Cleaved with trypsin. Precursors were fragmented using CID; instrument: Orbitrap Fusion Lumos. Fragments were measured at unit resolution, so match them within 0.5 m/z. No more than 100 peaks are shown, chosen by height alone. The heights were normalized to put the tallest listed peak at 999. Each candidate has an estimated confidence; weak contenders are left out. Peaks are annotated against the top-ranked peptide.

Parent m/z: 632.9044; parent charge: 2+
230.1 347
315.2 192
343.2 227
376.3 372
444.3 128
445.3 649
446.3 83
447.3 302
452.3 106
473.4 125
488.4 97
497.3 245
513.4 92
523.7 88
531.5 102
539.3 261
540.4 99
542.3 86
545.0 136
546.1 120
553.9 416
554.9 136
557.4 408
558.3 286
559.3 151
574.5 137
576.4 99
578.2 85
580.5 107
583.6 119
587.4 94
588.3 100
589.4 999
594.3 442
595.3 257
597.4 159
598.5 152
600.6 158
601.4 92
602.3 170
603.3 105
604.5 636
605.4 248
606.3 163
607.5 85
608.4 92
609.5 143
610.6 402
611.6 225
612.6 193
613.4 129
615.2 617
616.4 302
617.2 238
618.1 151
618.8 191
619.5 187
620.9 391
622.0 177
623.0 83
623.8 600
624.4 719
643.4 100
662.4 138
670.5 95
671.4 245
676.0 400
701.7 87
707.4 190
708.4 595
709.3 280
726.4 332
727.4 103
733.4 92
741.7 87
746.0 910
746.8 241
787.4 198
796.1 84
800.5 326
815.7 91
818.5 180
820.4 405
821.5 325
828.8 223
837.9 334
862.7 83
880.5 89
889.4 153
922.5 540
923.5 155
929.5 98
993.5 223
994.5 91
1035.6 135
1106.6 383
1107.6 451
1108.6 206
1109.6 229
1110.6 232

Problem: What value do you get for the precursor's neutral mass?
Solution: 1263.794 Da, found by subtracting 1.00728 from the m/z and multiplying the difference by 2.

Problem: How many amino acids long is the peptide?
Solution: 7 residues.

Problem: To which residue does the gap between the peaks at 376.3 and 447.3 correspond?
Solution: Between the peaks lies a gap of 71.0, matching alanine (A), for which the residue mass is 71.0.

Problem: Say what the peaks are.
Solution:
376.3  y1
447.3  y2
594.3  y3
707.4  y4
821.5  y5
922.5  y6
343.2  b1
444.3  b2
558.3  b3
671.4  b4
818.5  b5
889.4  b6
800.5  b5-H2O
315.2  a1
623.8  precursor-H2O++
923.5  y6 isotope

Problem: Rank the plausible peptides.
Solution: (tmt)-ITNLFAK(tmt) (confidence 0.99)

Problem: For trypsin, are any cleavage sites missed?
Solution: None present.

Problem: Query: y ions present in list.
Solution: y1, y2, y3, y4, y5 and y6.

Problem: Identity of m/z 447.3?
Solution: The peak at m/z 447.3 belongs to y2, i.e. the last 2 residues (AK), charge 1+.

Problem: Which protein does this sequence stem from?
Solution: Serpin B11 (Serpinb11, Q9CQV3), residues 158 to 164.